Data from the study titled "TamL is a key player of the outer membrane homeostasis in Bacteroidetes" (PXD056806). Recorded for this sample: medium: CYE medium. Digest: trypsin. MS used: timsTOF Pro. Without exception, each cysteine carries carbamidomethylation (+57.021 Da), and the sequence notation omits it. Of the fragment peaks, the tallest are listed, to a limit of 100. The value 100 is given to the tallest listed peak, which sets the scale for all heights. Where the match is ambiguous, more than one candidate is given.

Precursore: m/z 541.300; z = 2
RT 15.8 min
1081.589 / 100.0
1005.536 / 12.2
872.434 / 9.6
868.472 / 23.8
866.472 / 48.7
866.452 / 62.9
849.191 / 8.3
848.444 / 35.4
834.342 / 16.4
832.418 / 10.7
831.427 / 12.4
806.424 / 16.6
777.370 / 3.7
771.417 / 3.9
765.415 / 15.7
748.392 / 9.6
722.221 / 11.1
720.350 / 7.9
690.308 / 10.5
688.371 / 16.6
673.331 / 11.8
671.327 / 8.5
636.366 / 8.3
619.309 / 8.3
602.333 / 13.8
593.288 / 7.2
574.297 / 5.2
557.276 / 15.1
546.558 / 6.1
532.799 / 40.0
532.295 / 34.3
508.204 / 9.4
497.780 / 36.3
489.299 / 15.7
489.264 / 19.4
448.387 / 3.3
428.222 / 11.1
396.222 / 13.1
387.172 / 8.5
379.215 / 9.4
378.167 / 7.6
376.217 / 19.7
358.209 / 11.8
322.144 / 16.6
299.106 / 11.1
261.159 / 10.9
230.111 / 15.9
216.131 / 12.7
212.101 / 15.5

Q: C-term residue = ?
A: Lysine, K.

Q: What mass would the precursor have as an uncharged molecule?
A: It comes to 1080.585 Da, via (m/z − 1.00728) × 2.

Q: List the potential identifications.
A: SKTEFLTQK - firm

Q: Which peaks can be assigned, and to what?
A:
216.131: b(2)
358.209: y(3)-H2O
376.217: y(3)
489.264: y(8)-NH3++
489.299: y(4)
497.780: y(8)++
532.295: precursor-H2O++
532.799: precursor-H2O++ M+1
593.288: b(5)
636.366: y(5)
688.371: b(6)-H2O
748.392: y(6)-NH3
765.415: y(6)
848.444: y(7)-H2O
866.452: y(7)